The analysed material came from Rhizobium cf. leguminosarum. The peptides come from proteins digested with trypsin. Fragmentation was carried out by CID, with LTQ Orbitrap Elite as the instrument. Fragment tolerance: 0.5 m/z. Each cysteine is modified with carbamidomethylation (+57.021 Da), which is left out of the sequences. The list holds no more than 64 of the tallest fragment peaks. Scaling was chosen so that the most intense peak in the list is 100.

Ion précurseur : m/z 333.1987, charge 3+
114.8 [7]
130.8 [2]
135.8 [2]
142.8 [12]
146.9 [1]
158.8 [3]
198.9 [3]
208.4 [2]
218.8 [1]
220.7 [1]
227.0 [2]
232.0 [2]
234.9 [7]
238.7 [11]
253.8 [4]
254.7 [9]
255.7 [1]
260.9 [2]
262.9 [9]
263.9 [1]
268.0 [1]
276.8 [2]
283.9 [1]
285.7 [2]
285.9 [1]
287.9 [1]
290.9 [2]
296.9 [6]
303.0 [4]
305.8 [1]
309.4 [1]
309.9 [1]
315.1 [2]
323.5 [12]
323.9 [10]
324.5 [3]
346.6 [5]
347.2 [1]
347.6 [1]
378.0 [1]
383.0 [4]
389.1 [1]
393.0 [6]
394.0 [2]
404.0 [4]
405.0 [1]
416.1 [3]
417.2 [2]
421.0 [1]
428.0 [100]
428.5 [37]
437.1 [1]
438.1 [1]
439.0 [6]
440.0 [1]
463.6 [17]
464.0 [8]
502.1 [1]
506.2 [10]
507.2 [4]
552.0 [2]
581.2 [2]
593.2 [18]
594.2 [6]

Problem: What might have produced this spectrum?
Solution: AAYVPLVHK
Chance of being right: 99%

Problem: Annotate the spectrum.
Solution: 428.0 (y7++); 593.2 (y5); 463.6 (y8++); 142.8 (b2); 114.8 (a2); 296.9 (y5++); 594.2 (y5 iso1); 346.6 (y6++); 383.0 (y3); 135.8 (imm(Y))

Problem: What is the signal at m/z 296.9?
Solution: The peak at m/z 296.9 is the ion y5++, which here means the last 5 residues (PLVHK), charge 2+.

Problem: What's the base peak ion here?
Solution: m/z 428.0 = y7++; the last 7 residues (YVPLVHK), charge 2+.

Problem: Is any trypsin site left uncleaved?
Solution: There are none.